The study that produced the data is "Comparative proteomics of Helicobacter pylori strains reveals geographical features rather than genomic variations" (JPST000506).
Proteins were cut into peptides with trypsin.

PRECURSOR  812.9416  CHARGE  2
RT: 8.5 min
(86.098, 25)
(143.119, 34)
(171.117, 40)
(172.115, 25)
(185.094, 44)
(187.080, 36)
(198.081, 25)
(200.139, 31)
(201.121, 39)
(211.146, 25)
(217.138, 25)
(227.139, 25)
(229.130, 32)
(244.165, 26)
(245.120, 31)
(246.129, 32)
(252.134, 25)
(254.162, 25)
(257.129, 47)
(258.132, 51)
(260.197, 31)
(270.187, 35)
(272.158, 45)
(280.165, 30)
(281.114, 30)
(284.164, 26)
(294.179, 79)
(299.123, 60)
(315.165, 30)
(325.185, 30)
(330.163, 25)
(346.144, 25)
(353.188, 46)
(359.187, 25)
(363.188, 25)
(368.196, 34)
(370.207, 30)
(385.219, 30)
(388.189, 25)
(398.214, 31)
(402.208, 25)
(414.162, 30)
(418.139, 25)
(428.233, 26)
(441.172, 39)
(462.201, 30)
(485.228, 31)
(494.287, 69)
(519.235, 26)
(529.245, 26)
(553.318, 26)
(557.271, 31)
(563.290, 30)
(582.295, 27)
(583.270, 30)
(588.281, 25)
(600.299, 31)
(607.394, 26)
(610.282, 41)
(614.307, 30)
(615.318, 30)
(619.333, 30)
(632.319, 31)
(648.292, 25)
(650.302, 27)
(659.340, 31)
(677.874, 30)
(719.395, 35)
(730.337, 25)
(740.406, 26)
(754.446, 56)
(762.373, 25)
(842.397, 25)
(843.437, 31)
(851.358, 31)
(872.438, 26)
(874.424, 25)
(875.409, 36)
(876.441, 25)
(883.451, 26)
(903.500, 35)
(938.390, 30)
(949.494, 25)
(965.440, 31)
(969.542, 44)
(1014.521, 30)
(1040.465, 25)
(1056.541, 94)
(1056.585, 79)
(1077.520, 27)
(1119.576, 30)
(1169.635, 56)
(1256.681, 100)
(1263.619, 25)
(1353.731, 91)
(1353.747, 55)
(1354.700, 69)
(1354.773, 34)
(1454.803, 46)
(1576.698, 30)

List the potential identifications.
#1 VATPSLSNTFISLFK | secure

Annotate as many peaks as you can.
294.179	y2
754.446	y6
969.542	y8
1056.585	y9
1169.635	y10
1256.681	y11
1353.747	y12
1454.803	y13
272.158	b3
719.395	y13-NH3^2
143.119	a2
244.165	a3
86.098	imm. L/I

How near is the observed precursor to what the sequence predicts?
The mass error is -11.4 ppm, as the calculated m/z is 812.9509.

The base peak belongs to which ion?
You are looking at y11 at m/z 1256.681, which corresponds to the last 11 residues (SLSNTFISLFK), charge 1+.

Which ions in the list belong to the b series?
b3.

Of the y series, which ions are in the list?
y2, y6, y8, y9, y10, y11, y12 and y13.